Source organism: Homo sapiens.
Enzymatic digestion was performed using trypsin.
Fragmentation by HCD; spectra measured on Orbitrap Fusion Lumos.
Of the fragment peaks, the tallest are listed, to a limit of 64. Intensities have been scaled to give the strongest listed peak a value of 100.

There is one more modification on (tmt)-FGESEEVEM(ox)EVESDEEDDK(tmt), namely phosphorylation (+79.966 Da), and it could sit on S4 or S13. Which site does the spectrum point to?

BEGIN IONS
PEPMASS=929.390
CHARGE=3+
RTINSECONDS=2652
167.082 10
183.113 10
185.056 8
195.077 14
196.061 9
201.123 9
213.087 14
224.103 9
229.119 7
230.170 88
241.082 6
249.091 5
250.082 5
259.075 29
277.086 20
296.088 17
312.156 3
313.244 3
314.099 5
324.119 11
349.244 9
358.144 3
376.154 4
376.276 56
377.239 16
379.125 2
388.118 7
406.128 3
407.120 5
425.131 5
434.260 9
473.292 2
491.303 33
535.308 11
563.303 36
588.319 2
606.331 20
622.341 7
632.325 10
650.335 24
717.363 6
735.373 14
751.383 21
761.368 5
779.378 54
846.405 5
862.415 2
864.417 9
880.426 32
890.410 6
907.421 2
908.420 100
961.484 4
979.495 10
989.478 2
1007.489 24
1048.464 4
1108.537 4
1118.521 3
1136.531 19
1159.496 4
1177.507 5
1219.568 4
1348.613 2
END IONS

Modified at S13: (tmt)-FGESEEVEM(ox)EVES(ph)DEEDDK(tmt). b(4) at 650.335, b(5) at 779.378 and b(6) at 908.420 can be explained by S13 but not by S4.

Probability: 99%
Matched peaks: 376.276 is y(1); 491.303 is y(2); 606.331 is y(3); 735.373 is y(4); 864.417 is y(5); 377.239 is b(1); 434.260 is b(2); 563.303 is b(3); 650.335 is b(4); 779.378 is b(5); 908.420 is b(6); 1007.489 is b(7); 1136.531 is b(8); 473.292 is y(2)-18; 588.319 is y(3)-18; 717.363 is y(4)-18; 846.405 is y(5)-18; 1048.464 is y(7)-98; 1177.507 is y(8)-98; 632.325 is b(4)-18; 761.368 is b(5)-18; 890.410 is b(6)-18; 989.478 is b(7)-18; 1118.521 is b(8)-18; 1219.568 is b(9)-64; 1348.613 is b(10)-64; 349.244 is a(1); 535.308 is a(3); 622.341 is a(4); 751.383 is a(5); 880.426 is a(6); 979.495 is a(7); 1108.537 is a(8); 201.123 is internal EV-28; 229.119 is internal EV; 249.091 is internal EM(ox)-28; 259.075 is internal EM(ox)-18; 277.086 is internal EM(ox); 358.144 is internal VEM(ox)-18; 376.154 is internal VEM(ox); 388.118 is internal EM(ox)E-18; 406.128 is internal EM(ox)E; 230.170 is intact tag